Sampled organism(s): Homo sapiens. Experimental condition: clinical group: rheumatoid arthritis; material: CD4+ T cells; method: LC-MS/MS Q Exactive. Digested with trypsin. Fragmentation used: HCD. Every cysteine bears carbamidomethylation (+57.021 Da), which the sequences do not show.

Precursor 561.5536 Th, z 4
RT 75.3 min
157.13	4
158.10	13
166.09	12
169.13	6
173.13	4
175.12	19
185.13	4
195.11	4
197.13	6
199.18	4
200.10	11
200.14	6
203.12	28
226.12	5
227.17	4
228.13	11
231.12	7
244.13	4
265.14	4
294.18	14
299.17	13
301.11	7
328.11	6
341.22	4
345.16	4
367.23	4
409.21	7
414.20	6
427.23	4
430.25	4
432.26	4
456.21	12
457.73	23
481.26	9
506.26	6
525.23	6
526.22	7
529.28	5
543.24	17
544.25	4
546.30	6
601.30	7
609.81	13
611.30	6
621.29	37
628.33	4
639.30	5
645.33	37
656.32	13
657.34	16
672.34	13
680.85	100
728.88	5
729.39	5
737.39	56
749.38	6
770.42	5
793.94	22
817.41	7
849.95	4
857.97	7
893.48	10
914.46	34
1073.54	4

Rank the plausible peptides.
  MVGGIAQIIAAQEEMLRKER, probability 99%

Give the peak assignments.
157.13: IA-CO internal, 175.12: y1, 185.13: IA internal, 199.18: II-CO internal, 200.10: AQ internal, 203.12: a2, 227.17: II internal, 228.13: GGI internal, 231.12: b2, 299.17: GGIA internal, 345.16: b4, 432.26: y3, 481.26: y7++, 529.28: b6, 601.30: y9-NH3++, 609.81: y9++, 645.33: y10++, 657.34: b7, 672.34: y11-NH3++, 680.85: y11++, 728.88: y12-NH3++, 737.39: y12++, 770.42: b8, 793.94: y13++, 857.97: y14++, 893.48: y15++, 1073.54: y8-NH3

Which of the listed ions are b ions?
b2, b4, b6, b7 and b8.

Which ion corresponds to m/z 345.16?
That's b4 at m/z 345.16, in other words the first 4 residues (MVGG), charge 1+.

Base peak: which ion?
m/z 680.85 represents y11++, namely the last 11 residues (AAQEEMLRKER), charge 2+.

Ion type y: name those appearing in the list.
y1, y3, y7, y9, y10, y11, y12, y13, y14 and y15.